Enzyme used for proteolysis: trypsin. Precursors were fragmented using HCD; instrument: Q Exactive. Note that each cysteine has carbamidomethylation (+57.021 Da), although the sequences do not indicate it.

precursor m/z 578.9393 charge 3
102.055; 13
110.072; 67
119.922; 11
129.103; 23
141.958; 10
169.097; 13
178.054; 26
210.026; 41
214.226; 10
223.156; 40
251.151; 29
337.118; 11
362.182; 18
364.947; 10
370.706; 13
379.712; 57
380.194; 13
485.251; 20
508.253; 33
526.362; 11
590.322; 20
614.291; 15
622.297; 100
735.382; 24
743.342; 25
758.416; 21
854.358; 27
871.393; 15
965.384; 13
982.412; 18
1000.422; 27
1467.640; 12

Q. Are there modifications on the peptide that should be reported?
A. No, there is none to report.

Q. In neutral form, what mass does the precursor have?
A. The value is 1733.796 Da, the product of (m/z − 1.00728) and 3.

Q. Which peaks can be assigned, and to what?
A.
mz,ion
102.06,immonium E
110.07,immonium H
129.10,y_1-H2O
223.16,a_2
251.15,b_2
362.18,b_3-H2O
380.19,b_3
485.25,y_4
508.25,b_4
614.29,y_5
622.30,b_5
735.38,b_6
871.39,y_7
1467.64,y_12-NH3

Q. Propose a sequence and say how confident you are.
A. HIEQNIEQEEHSNK (confident, 99%)

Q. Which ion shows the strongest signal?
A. mz=622.297; ion=b_5; description=the first 5 residues (HIEQN), charge 1+

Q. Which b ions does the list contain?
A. b2, b3, b4, b5 and b6.

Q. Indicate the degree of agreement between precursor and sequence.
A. Against the calculated m/z of 578.9396, the error is -0.5 ppm.